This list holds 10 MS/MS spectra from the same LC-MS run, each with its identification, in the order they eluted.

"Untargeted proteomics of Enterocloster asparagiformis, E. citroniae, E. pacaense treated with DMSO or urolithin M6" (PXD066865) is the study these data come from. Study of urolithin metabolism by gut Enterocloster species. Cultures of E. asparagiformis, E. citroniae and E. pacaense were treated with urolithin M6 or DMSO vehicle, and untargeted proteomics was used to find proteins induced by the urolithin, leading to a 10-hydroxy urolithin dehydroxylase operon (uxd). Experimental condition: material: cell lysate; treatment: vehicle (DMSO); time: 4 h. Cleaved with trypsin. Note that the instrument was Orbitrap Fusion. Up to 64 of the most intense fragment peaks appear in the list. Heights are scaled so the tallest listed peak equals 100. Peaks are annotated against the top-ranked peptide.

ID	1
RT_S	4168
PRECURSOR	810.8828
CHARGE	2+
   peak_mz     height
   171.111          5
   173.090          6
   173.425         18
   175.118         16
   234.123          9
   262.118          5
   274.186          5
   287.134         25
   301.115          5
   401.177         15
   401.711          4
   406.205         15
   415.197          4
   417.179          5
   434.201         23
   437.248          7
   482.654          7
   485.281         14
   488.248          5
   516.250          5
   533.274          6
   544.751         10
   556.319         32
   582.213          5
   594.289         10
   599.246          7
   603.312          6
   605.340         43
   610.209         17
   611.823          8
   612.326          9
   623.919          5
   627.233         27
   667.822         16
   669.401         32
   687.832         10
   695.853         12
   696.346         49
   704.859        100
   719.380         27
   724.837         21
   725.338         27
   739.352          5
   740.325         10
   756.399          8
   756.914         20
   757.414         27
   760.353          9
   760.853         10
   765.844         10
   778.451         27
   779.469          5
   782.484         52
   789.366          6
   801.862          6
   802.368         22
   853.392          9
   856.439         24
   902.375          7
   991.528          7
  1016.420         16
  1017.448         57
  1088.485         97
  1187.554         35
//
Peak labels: y9 (1088.485); y8 (1017.448); y5 (605.340); y10 (1187.554); y6 (719.380); y12²⁺ iso1 (725.338); b3 (287.134); y7 (856.439); b4 (434.201); precursor-NH3²⁺ (802.368); y12²⁺ (724.837); b9 (1016.420); y1 (175.118); y11²⁺ (667.822); a4 (406.205); y10²⁺ (594.289); y9²⁺ (544.751); y13²⁺ iso1 (760.853); y13²⁺ (760.353); NF-CO internal (234.123); y3 (437.248); b8 (902.375); precursor-H2O²⁺ (801.862); b5 (533.274); b2 (173.090); VA internal (171.111); NF internal (262.118); y2 (274.186); b4-NH3 (417.179); b5-NH3 (516.250)
ID: TANFVAC[+58.0055]HNPAYVR - 90%
Organism: Enterocloster hominis

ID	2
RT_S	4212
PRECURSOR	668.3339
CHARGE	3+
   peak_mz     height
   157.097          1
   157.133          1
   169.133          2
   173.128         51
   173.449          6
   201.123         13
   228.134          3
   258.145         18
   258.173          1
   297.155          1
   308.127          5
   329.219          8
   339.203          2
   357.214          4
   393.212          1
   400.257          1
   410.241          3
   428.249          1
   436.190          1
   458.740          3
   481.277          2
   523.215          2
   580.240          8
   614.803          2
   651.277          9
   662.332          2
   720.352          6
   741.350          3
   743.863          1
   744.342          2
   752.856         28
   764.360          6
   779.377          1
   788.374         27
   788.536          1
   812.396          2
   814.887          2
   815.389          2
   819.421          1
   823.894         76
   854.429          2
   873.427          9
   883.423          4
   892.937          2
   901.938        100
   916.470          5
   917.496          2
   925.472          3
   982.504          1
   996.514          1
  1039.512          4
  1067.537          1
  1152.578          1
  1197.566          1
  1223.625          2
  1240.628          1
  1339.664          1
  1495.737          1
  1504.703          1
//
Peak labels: y19²⁺ (901.938); y17²⁺ (823.894); a2 (173.128); y15²⁺ (752.856); y16²⁺ (788.374); b3 (258.145); b2 (201.123); y7 (651.277); y18²⁺ (873.427); y6 (580.240); a4 (329.219); y8 (764.360); y2 (308.127); b4 (357.214); GVA internal (228.134); b5-H2O (410.241); y19-H2O²⁺ (892.937); y17-H2O²⁺ iso1 (815.389); y15-NH3²⁺ (744.342); b4-H2O (339.203); y17-H2O²⁺ (814.887); y5 (523.215); precursor-H2O³⁺ (662.332); b6-H2O (481.277); y4 (436.190); b5 (428.249); y15 (1504.703); GV internal (157.097); y16-H2O²⁺ (779.377); a5 (400.257)
ID: SIGVAAPVRESGDIAGSGAC[+58.0055]K - 90%
Organism: [Clostridium] asparagiforme

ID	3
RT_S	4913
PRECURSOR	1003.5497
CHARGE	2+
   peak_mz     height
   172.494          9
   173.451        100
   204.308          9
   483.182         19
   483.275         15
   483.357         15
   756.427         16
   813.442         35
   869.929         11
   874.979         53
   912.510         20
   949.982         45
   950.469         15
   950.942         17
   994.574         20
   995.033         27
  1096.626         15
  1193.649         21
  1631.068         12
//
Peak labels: y18²⁺ (874.979); y9 (813.442); precursor-NH3²⁺ (995.033); b11 (1193.649); y10 (912.510); y8 (756.427); y11-H2O²⁺ (483.275); y12 (1096.626)
ID: EKPQQAEVIAVGPGGVIEGK - 90%
Explained intensity: 43%; Organism: [Clostridium] asparagiforme

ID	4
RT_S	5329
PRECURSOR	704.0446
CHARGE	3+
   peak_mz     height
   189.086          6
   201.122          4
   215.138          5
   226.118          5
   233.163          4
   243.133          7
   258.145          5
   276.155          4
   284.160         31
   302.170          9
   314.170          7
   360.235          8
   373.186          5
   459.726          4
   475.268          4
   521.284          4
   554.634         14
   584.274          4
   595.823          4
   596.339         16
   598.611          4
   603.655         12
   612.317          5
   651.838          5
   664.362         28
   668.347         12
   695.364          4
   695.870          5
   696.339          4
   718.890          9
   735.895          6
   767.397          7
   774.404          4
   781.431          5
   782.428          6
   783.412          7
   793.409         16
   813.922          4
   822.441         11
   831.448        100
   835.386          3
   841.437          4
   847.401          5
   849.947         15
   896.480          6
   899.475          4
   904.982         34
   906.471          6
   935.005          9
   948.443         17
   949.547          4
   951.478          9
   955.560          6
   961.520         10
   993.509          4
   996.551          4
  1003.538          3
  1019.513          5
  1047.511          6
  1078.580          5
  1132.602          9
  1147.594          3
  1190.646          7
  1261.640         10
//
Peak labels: y15²⁺ (831.448); y16²⁺ (904.982); b3-H2O (284.160); y16³⁺ (603.655); y15-H2O²⁺ (822.441); y17²⁺ (961.520); b3 (302.170); y13²⁺ (718.890); y3 (360.235); y11 (1190.646); y7 (782.428); y16-NH3²⁺ (896.480); b2 (189.086); FPQ internal (373.186); y5 (612.317); PQ internal (226.118); TI internal (215.138); y14-NH3²⁺ (774.404); y9 (996.551); y4 (475.268); y11²⁺ (595.823); y18-NH3²⁺ (1003.538)
ID: STIFPQFVGHTIAVHDGRK - 99%
Explained intensity: 49%; Organism: Enterocloster hominis

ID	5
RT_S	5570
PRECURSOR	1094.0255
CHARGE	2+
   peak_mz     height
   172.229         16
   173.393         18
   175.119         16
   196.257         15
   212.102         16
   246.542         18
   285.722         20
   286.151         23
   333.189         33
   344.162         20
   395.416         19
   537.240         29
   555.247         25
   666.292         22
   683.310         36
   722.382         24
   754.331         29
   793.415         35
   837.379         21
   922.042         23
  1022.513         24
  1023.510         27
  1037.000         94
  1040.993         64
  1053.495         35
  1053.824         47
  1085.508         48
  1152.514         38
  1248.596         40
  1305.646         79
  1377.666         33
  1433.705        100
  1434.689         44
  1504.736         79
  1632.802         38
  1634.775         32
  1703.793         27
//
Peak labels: y15 (1433.705); y24²⁺ (1037.000); y16 (1504.736); y13 (1305.646); precursor-NH3²⁺ (1085.508); y18 (1632.802); b9 (683.310); y7 (793.415); y3 (333.189); b7-H2O (537.240); y10 iso1 (1023.510); b7 (555.247); y6 (722.382); y10 (1022.513); b9-NH3 (666.292); b2 (212.102); y1 (175.119)
ID: NPGAGSAGAAGAGPESAAAFEIASR - 90%
Explained intensity: 55%; Organism: [Clostridium] asparagiforme

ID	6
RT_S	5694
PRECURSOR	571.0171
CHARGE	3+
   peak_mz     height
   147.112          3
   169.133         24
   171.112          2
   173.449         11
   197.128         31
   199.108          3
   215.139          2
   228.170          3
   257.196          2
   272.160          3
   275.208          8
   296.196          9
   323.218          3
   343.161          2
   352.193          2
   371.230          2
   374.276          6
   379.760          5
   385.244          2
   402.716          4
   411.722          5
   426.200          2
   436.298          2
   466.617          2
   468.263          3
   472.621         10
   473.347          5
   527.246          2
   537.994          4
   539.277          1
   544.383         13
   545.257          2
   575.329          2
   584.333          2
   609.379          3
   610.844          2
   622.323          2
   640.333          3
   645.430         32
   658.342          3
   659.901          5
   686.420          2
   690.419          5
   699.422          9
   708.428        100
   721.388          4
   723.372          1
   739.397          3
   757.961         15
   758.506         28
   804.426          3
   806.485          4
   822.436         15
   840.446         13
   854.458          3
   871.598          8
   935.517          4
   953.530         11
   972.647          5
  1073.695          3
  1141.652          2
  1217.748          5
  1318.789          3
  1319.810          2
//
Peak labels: y14²⁺ (708.428); y6 (645.430); b2 (197.128); y7 (758.506); a2 (169.133); b9-H2O (822.436); y15²⁺ (757.961); b9 (840.446); y5 (544.383); b10 (953.530); y14³⁺ (472.621); y14-H2O²⁺ (699.422); b3 (296.196); y2 (275.208); y8 (871.598); y3 (374.276); y13²⁺ (659.901); y12 (1217.748); y7²⁺ (379.760); y4 (473.347); y9 (972.647); y16³⁺ (537.994); b8-H2O (721.388); y16²⁺ (806.485); b10-H2O (935.517); b8 (739.397); TAV internal (272.160); PT internal (199.108); y10 (1073.695); VK internal (228.170); y1 (147.112); y6²⁺ (323.218); y12²⁺ (609.379); y13 (1318.789); AV internal (171.112); TAVV internal (371.230); PTGS internal (343.161); LTAV internal (385.244); y8²⁺ (436.298); PTGSTT internal (545.257); y2-H2O (257.196); TI internal (215.139)
ID: VPVPTGSTTILTAVVKK - 99%
Explained intensity: 87%

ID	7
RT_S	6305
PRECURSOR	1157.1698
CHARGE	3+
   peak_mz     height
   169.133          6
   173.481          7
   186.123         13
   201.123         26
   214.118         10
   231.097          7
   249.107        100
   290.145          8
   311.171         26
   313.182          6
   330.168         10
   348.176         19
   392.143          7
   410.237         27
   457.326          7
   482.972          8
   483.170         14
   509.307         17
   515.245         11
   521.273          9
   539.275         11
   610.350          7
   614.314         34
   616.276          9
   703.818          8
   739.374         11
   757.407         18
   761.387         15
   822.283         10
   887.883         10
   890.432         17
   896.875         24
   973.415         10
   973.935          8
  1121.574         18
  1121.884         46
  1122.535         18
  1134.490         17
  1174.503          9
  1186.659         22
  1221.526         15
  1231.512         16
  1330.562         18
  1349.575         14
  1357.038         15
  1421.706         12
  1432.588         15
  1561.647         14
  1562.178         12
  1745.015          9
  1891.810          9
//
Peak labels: y2 (249.107); b5 (614.314); PVNV internal (410.237); PVN internal (311.171); VT internal (201.123); b16²⁺ (896.875); y3 (348.176); y7 (757.407); b7 (890.432); b9 (1134.490); PVNVV internal (509.307); b6 (761.387); b24²⁺ (1357.038); b10 (1221.526); b12 (1349.575); b28²⁺ (1561.647); VN-CO internal (186.123); b4 (515.245); b16-H2O²⁺ (887.883); VN internal (214.118); y3-H2O (330.168); b17 (1891.810); PVNVVT internal (610.350); y2-H2O (231.097); FED internal (392.143)
ID: KQEEVFEDESGAEDQAVSEEM[Oxidation]AEEPVNVVTE - 90%
Explained intensity: 60%; Organism: Enterocloster citroniae

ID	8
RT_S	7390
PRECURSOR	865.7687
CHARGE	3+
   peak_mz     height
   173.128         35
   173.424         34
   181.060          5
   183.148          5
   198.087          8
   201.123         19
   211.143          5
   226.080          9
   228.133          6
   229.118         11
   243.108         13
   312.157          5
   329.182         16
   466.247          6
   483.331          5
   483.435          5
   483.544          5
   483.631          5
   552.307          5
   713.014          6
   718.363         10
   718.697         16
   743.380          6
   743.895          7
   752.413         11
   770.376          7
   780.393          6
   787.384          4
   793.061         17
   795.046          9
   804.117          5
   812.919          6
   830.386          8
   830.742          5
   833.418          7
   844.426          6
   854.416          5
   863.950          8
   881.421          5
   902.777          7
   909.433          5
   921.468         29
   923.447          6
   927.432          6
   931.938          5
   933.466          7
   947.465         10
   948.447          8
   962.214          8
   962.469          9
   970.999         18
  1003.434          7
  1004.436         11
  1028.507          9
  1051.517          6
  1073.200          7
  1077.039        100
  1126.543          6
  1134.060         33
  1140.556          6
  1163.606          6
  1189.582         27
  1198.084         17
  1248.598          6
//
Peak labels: y18²⁺ (1077.039); a2 (173.128); y19²⁺ (1134.060); y15²⁺ (921.468); y20-NH3²⁺ (1189.582); b2 (201.123); y16²⁺ (970.999); y20²⁺ (1198.084); b3 (329.182); QN internal (243.108); y17²⁺ (1028.507); y14²⁺ (863.950); y12²⁺ (743.380); VQ internal (228.133); y4 (552.307); b3-NH3 (312.157)
ID: TVQNPDVDQILAAERETYEYIK - 90%
Explained intensity: 49%; Organism: [Clostridium] asparagiforme

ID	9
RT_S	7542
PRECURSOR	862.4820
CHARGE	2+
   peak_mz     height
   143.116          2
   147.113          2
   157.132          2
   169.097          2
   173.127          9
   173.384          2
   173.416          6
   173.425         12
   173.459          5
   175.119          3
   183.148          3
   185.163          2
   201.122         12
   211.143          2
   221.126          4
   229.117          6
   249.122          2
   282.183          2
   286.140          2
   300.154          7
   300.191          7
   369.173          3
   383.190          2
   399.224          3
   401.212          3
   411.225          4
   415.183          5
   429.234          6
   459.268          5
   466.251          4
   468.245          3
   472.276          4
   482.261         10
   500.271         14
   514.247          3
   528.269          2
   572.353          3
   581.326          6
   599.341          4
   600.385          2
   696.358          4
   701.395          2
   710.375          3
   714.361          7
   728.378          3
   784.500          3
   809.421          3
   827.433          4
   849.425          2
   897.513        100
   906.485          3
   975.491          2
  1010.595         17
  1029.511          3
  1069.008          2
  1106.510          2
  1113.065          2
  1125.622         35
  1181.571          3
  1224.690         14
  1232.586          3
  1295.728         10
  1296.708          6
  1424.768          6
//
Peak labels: y9 (897.513); y11 (1125.622); y10 (1010.595); y12 (1224.690); b5 (500.271); b2 (201.122); y13 (1295.728); b5-H2O (482.261); a2 (173.127); VEA internal (300.154); b3 (300.191); b7 (714.361); b6-H2O (581.326); b4 (429.234); VE internal (229.117); y14 (1424.768); EAVD internal (415.183); y5 (459.268); a5 (472.276); b7-H2O (696.358); b6 (599.341); b4-H2O (411.225); VEAV internal (399.224); y6 (572.353); IP-CO internal (183.148); b9-H2O (906.485); y1 (175.119); IP internal (211.143); y7 (701.395); b3-H2O (282.183); AVD internal (286.140)
ID: SIVEAVDIPVEIGGGIR - 99%
Explained intensity: 75%; Organism: [Clostridium] asparagiforme

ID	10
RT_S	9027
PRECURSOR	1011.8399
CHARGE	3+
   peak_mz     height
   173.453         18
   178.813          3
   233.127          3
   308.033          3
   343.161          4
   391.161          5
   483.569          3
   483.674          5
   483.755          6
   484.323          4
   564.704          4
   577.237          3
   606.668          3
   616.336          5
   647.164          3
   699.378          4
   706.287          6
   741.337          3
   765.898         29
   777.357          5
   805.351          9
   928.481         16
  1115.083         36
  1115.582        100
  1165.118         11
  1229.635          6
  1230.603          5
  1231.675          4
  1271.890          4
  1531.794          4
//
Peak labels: y19²⁺ (1115.083); y13²⁺ (765.898); y16²⁺ (928.481); b7 (805.351); b6 (706.287); y10²⁺ (616.336); a7 (777.357); b4 (391.161); y10 (1231.675); y4 (484.323); b5 (577.237)
ID: GGEFWEVPYLPIDPSDIGREYEPIVR - 90%
Explained intensity: 39%; Organism: [Clostridium] asparagiforme